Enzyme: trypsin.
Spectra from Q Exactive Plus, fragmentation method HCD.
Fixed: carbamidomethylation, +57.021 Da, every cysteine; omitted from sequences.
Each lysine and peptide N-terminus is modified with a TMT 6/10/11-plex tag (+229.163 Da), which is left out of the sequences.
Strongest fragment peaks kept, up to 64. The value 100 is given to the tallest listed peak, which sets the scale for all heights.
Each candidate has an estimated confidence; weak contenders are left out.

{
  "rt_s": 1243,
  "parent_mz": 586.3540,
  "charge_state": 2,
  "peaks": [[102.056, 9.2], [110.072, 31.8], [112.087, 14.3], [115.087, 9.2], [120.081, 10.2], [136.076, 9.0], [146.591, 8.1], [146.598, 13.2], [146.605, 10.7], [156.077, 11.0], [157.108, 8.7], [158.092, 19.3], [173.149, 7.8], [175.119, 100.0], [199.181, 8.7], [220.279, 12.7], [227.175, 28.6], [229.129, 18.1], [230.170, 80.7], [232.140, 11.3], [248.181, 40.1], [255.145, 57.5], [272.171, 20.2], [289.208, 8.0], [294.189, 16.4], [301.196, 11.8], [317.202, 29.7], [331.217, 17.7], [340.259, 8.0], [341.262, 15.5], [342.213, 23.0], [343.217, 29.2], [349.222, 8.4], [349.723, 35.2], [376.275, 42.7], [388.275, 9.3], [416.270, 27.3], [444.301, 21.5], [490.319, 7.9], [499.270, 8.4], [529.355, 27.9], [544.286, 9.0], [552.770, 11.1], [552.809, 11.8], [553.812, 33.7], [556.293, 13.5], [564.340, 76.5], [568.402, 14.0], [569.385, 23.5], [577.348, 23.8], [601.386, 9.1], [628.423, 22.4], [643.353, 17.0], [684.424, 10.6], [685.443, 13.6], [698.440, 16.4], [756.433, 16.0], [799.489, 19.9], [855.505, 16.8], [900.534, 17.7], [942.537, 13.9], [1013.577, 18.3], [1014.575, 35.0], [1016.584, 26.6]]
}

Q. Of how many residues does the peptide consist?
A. Peptide length = 9 residues.

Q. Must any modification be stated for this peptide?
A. No, none.

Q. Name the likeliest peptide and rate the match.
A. SVIVGNTPR
Reliability: 99%

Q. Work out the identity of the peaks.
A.
| m/z | ion |
|---|---|
| 175.119 | y1 |
| 272.171 | y2 |
| 544.286 | y5 |
| 643.353 | y6 |
| 756.433 | y7 |
| 855.505 | y8 |
| 317.202 | b1 |
| 416.270 | b2 |
| 529.355 | b3 |
| 628.423 | b4 |
| 685.443 | b5 |
| 799.489 | b6 |
| 900.534 | b7 |
| 157.108 | y1-H2O |
| 158.092 | y1-NH3 |
| 255.145 | y2-NH3 |
| 289.208 | a1 |
| 388.275 | a2 |
| 577.348 | precursor-H2O++ |
| 112.087 | imm(R-NH3) |
| 230.170 | cleaved tag |

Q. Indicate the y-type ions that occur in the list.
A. y1, y2, y5, y6, y7 and y8.

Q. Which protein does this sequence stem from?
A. Type I-E CRISPR-associated protein Cas7/Cse4/CasC (cas7e, A0ABX6ND85), residues 28 to 36.

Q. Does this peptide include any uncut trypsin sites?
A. None.